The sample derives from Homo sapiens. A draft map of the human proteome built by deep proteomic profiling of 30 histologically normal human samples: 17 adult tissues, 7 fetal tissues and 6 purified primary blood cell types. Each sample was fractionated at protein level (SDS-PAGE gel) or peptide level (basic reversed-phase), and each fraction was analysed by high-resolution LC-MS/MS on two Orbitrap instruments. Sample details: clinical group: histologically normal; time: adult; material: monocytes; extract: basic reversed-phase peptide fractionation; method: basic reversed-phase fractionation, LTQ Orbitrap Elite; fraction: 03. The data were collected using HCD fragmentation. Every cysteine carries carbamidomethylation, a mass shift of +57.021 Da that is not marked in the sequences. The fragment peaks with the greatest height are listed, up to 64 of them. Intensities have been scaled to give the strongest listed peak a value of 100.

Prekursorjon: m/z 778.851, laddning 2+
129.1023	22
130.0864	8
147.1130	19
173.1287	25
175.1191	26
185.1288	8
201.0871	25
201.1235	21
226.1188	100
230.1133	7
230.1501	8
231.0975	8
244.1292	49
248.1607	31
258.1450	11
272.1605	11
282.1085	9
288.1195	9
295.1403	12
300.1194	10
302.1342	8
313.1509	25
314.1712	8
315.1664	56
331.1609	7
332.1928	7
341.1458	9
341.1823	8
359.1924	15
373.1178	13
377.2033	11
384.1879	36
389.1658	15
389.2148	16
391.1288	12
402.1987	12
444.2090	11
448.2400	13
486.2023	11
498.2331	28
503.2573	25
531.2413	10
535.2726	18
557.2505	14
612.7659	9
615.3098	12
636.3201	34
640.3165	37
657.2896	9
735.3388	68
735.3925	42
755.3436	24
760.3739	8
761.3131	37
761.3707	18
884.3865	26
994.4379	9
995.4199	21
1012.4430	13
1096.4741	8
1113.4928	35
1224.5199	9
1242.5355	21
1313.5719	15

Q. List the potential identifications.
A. [Carbamyl]-SLAETQEDHNGGQK
How sure: confident, 99%

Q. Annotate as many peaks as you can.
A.
147.11	y1
332.19	y3
389.21	y4
503.26	y5
640.32	y6
755.34	y7
884.39	y8
1012.44	y9
1113.49	y10
557.25	y10(2+)
1242.54	y11
1313.57	y12
657.29	y12(2+)
244.13	b2
315.17	b3
444.21	b4
129.10	y1-H2O
130.09	y1-NH3
258.15	y2-NH3
994.44	y9-H2O
995.42	y9-NH3
1096.47	y10-NH3
1224.52	y11-H2O
612.77	y11-H2O(2+)
226.12	b2-H2O
185.13	LA internal
201.09	AE internal
230.11	TQ internal
231.10	ET internal
302.13	AET internal
314.17	LAE internal

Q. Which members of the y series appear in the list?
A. y1, y3, y4, y5, y6, y7, y8, y9, y10, y11 and y12.

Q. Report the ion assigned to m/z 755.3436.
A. m/z 755.3436, ion y7, the last 7 residues (DHNGGQK), charge 1+.

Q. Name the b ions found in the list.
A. b2, b3 and b4.

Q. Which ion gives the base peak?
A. The peak at m/z 226.1188 is b2-H2O: the first 2 residues (SL), charge 1+ after loss of water.